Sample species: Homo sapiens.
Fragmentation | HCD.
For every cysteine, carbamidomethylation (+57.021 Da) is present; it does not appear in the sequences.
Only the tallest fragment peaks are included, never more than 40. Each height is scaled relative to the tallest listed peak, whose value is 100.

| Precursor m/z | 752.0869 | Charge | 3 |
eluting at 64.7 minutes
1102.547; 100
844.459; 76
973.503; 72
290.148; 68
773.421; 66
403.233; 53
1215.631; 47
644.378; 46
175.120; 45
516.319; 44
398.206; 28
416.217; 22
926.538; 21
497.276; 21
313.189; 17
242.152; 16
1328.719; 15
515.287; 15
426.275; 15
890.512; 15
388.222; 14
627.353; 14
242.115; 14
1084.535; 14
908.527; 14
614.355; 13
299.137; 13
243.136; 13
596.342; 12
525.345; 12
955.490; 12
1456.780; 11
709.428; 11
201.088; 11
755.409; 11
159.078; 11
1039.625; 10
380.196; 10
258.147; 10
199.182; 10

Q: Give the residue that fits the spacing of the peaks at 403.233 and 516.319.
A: The spacing comes out at 113.086. That corresponds to leucine or isoleucine (L/I), residue mass 113.084.

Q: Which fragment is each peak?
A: 175.120 = y1 +R; 290.148 = y2 +D; 403.233 = y3 +L; 516.319 = y4 +L; 644.378 = y5 +Q; 773.421 = y6 +E; 844.459 = y7 +A; 973.503 = y8 +E; 1102.547 = y9 +E; 1215.631 = y10 +L; 1328.719 = y11 +L; 1456.780 = y13 +GA; 159.078 = b2 +GT; 416.217 = b5 +TGV; 515.287 = b6 +V; 614.355 = b7 +V; 926.538 = b11; 1039.625 = b12 +L; 627.353 = y5-NH3; 755.409 = y6-H2O; 955.490 = y8-H2O; 1084.535 = y9-H2O; 242.115 = b3-H2O; 299.137 = b4-H2O; 398.206 = b5-H2O; 497.276 = b6-H2O; 596.342 = b7-H2O; 709.428 = b8-H2O; 908.527 = b11-H2O; 388.222 = a5; 201.088 = int(EA); 242.152 = int(QL); 243.136 = int(LE); 258.147 = int(TGV); 313.189 = int(LAGA)

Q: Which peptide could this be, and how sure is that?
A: GTTGVVVLAGALLEEAEQLLDR (prob. 0.99)

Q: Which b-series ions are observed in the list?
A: b2, b5, b6, b7, b11 and b12.